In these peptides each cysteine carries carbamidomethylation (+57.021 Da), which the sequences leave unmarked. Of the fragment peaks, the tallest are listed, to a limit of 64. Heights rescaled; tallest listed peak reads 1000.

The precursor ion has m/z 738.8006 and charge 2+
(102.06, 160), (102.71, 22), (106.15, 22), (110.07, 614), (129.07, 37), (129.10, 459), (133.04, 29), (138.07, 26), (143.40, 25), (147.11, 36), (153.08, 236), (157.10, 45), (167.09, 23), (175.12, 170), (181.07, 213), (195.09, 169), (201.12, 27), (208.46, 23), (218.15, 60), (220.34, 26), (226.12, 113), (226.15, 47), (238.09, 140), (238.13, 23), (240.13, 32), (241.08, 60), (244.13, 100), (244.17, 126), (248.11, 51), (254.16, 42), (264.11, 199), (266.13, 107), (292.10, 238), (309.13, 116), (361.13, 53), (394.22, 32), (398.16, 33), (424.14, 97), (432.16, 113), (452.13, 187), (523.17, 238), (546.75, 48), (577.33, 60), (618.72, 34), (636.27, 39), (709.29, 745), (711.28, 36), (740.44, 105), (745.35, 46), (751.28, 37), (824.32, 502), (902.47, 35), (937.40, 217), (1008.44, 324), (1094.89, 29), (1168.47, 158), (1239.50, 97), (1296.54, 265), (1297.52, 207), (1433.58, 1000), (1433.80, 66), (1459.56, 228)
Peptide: (carb)-HGACAIDGTSCER
Reliability: fairly high, 90%
Mods: carbamylation on the N-terminus; Molecular formula: C55H89N21O23S2; Theoretical neutral mass: 1475.5882 Da; Matched intensity: 42%; Backbone bonds with an ion: 8 of 12
Matched peaks:
(102.06, 160) imm. E, (102.71, 22) none, (106.15, 22) none, (110.07, 614) imm. H, (129.07, 37) GA internal, (129.10, 459) none, (133.04, 29) imm. C(cam), (138.07, 26) none, (143.40, 25) none, (147.11, 36) none, (153.08, 236) a(1), (157.10, 45) none, (167.09, 23) none, (175.12, 170) y(1), (181.07, 213) b(1), (195.09, 169) none, (201.12, 27) none, (208.46, 23) none, (218.15, 60) none, (220.34, 26) none, (226.12, 113) none, (226.15, 47) none, (238.09, 140) b(2), (238.13, 23) none, (240.13, 32) none, (241.08, 60) none, (244.13, 100) none, (244.17, 126) none, (248.11, 51) none, (254.16, 42) none, (264.11, 199) none, (266.13, 107) none, (292.10, 238) none, (309.13, 116) b(3), (361.13, 53) none, (394.22, 32) none, (398.16, 33) none, (424.14, 97) none, (432.16, 113) none, (452.13, 187) none, (523.17, 238) none, (546.75, 48) none, (577.33, 60) none, (618.72, 34) none, (636.27, 39) none, (709.29, 745) y(6), (711.28, 36) none, (740.44, 105) none, (745.35, 46) none, (751.28, 37) none, (824.32, 502) y(7), (902.47, 35) none, (937.40, 217) y(8), (1008.44, 324) y(9), (1094.89, 29) none, (1168.47, 158) y(10), (1239.50, 97) y(11), (1296.54, 265) none, (1297.52, 207) none, (1433.58, 1000) none, (1433.80, 66) none, (1459.56, 228) none

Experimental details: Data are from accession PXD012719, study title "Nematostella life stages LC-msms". Source species: Nematostella vectensis. The proteins underwent trypsin digestion. Note that the instrument was Q Exactive. The peak lists were processed by MaxQuant, which moves fragments of known charge to their 1+ m/z.